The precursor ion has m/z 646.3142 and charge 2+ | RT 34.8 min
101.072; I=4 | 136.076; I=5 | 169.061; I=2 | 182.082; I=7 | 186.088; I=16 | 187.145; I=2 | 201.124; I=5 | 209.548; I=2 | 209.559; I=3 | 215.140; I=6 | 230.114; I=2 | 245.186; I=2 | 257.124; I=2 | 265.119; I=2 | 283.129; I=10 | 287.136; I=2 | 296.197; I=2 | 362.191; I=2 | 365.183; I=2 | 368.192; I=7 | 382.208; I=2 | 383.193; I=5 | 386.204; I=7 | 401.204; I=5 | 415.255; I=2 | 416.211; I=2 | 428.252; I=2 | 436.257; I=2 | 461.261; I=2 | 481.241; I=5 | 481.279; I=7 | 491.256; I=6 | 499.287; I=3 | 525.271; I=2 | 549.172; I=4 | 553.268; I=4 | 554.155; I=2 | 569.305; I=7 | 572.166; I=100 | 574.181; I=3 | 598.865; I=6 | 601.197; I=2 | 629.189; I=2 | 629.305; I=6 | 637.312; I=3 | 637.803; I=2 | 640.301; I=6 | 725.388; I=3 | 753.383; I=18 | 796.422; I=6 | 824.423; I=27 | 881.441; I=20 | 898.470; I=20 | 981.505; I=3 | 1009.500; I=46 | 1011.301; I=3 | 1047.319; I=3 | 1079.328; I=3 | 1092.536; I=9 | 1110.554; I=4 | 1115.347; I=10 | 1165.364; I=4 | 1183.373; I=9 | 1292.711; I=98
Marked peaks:
Q immonium: 101.072
Y immonium: 136.076
y1: 182.082
int. AGQ: 257.124
y2-H2O: 265.119
y2: 283.129
int. GQT: 287.136
b6-H2O^2: 368.192
b3: 416.211
a4: 525.271
b4: 553.268
prec-H2O^2: 637.312
prec-NH3^2: 637.803
b5: 640.301
a6: 725.388
b6: 753.383
a7: 796.422
b7: 824.423
b8: 881.441
a9: 981.505
b9: 1009.500
b10-H2O: 1092.536
b10: 1110.554
Proposed sequence: RMQHSLAGQTY
ID confidence: confident
Not ruled out: none close
Formula: C54H86N18O17S | Theoretical neutral mass: 1290.6139 Da | Error: -0.0 ppm | Intensity explained: 34% | Backbone bonds with an ion: 8 of 10 | Observed mass: 1290.614 Da | Order not shown by the fragments: R1-Q3

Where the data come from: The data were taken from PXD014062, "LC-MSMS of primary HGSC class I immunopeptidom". The sample originates from Homo sapiens. Experimental condition: material: ovarian tumor tissue; clinical group: high-grade serous ovarian carcinoma; extract: MHC class I immunoprecipitated peptides (W6/32). Take into account that no protease digestion was applied to these peptides. Analysis was carried out on Q Exactive HF.